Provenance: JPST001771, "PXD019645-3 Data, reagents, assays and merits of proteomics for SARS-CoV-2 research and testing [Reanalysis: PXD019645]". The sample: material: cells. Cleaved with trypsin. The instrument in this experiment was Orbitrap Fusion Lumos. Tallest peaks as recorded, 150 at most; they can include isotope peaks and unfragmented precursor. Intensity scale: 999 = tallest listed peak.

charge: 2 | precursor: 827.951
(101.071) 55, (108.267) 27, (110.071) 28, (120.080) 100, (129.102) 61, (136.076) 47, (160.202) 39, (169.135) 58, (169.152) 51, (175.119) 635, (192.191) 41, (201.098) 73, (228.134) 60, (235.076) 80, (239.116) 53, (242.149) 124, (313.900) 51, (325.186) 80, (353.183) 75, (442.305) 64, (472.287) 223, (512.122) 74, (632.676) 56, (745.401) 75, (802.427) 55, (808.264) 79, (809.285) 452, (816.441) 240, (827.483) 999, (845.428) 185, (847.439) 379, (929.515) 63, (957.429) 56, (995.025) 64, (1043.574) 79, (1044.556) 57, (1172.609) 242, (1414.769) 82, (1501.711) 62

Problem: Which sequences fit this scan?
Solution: IQQIENLAC(cam)IPSLR (prob. 0.99)

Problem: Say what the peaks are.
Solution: {"101.071": "imm(Q)", "175.119": "y_1", "228.134": "int. NL", "242.149": "b_2", "353.183": "b_3-NH3", "472.287": "y_4", "745.401": "y_6", "816.441": "y_7", "929.515": "y_8", "1043.574": "y_9", "1172.609": "y_10"}

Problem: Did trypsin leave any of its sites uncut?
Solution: Missed sites: 0.

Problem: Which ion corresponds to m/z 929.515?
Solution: The ion y_8 accounts for m/z 929.515: the last 8 residues (LACIPSLR), charge 1+.

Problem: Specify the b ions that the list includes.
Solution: b2.